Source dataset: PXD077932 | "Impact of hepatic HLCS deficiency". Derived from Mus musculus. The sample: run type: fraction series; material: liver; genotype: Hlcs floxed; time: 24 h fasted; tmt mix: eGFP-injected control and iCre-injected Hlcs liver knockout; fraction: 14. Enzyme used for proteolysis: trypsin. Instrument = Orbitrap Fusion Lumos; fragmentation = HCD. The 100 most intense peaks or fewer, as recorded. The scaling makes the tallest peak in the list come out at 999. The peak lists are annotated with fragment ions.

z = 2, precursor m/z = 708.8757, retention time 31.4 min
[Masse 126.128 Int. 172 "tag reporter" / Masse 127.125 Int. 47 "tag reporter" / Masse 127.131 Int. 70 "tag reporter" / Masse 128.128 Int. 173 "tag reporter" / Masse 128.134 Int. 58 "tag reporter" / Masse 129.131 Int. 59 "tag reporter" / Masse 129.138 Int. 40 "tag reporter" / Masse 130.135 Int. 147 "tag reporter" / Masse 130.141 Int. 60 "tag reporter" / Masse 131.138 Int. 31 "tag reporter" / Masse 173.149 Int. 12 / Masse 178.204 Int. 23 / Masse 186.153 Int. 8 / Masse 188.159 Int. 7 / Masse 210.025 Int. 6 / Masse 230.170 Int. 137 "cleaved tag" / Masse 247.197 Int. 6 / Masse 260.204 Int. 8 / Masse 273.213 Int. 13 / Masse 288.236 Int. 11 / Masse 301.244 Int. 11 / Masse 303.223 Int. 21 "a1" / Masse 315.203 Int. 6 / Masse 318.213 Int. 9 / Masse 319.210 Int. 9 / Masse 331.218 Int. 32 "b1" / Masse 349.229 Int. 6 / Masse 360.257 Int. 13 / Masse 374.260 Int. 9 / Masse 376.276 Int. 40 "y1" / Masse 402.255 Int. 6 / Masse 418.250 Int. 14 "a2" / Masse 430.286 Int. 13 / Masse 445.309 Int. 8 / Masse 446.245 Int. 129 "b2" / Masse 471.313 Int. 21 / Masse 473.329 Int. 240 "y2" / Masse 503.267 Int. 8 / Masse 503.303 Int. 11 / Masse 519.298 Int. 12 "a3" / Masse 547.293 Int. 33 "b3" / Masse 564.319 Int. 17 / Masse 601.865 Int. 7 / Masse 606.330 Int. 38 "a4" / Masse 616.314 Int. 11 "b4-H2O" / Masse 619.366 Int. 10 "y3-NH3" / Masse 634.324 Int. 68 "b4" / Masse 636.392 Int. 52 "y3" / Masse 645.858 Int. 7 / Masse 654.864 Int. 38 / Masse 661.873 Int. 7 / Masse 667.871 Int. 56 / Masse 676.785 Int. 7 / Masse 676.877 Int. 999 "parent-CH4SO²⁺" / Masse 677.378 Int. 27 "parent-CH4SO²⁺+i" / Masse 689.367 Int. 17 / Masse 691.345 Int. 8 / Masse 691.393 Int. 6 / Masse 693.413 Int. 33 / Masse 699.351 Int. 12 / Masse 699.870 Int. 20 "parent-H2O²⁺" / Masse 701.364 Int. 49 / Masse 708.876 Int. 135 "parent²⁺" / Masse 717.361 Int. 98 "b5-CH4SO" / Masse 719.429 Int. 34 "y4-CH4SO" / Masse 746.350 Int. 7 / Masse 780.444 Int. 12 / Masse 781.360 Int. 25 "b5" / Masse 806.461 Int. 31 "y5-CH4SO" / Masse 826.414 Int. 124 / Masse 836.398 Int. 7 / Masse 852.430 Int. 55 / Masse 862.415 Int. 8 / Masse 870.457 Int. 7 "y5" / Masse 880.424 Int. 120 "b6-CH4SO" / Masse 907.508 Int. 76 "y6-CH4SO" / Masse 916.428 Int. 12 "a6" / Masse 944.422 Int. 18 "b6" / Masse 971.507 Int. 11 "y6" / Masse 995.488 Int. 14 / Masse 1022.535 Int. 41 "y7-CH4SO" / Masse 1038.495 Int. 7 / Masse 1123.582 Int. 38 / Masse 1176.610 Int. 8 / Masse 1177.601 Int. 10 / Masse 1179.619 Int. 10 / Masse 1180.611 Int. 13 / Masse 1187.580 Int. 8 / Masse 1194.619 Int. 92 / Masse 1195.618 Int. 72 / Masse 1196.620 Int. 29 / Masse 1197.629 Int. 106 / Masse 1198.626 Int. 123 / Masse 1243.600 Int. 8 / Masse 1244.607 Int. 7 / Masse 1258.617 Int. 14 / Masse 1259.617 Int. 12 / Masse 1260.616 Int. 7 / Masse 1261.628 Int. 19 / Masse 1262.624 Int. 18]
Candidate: (+229.16)-TDTSM(+15.99)YPK(+229.16) (0.99)
Formula: C56[13C]8H103N11[15N]2O20S
Monoisotopic mass: 1415.7372 Da
Intensity explained: 72%
Cleavages seen: 7 of 7
Source protein: Beta-glucuronidase (Gusb, P12265)
Residues: 189-196
Species: Mus musculus
Precursor neutral mass: 1415.737 Da